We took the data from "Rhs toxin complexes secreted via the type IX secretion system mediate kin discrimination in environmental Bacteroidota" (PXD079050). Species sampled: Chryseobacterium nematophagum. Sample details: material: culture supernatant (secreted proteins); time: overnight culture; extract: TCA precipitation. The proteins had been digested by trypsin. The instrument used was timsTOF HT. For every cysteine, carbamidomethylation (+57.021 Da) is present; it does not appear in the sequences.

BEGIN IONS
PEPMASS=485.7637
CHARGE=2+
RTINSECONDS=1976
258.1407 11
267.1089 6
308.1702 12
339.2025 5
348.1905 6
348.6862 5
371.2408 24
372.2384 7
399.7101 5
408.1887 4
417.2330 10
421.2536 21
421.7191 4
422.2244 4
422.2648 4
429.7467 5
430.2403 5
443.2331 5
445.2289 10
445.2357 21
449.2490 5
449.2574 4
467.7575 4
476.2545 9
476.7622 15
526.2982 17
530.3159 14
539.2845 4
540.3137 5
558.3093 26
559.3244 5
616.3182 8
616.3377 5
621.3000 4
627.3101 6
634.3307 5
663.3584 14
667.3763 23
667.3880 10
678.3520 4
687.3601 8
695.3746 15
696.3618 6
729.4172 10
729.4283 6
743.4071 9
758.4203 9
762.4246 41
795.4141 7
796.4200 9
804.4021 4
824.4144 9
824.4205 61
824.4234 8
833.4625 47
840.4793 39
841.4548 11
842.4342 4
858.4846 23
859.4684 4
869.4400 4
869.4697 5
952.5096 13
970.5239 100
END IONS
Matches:
1. HAVHIHEK [99%]
Molecular formula: C43H67N15O11
Theoretical neutral mass: 969.5144 Da
Explained intensity: 49%
Backbone bonds with an ion: 7 of 7
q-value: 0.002
Protein match: Superoxide dismutase family protein (D1631_03185, A0A3M7TDQ3)
Taxon: Chryseobacterium nematophagum
Peptide ends: one end was not made by the enzyme
Ions assigned: 970.5239 is precursor, 833.4625 is y7, 762.4246 is y6, 558.3093 is b5, 667.3763 is a6, 421.2536 is internal AVHI, 526.2982 is y4, 695.3746 is b6, 476.7622 is precursor-H2O++, 663.3584 is y5, 530.3159 is a5, 308.1702 is b3, 258.1407 is y2-H2O, 445.2289 is b4, 417.2330 is y7++, 824.4144 is b7, 796.4200 is a7, 348.1905 is b6++